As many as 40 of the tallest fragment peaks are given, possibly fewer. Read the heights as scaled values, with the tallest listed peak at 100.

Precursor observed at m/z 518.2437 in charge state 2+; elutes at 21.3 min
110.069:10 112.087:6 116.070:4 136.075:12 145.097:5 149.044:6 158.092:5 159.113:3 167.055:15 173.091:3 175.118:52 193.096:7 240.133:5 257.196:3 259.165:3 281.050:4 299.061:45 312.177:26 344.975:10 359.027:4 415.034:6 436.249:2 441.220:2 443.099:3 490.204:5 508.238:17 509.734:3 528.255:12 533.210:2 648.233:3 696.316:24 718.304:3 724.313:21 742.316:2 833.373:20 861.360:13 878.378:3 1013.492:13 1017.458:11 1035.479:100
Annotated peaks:
* 110.07 = immonium H
* 112.09 = immonium R-NH3
* 158.09 = y1-NH3
* 175.12 = y1
* 240.13 = b3-H2O
* 312.18 = y2
* 441.22 = y3
* 508.24 = b5
* 509.73 = precursor-NH3²⁺
* 528.26 = y4
* 648.23 = y5-NH3
* 696.32 = a7
* 724.31 = b7
* 833.37 = a8
* 861.36 = b8
* 1035.48 = precursor
Match: ASVIDSEHR with a sodium ion in place of a proton (+21.982 Da) (unlocalised) [highly likely, 90%]
Precursor neutral mass: 1034.473 Da

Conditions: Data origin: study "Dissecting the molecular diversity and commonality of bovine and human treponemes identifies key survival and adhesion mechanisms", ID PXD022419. Sample conditions: material: cell pellet. Digestion of the proteins employed trypsin. Run on Q Exactive.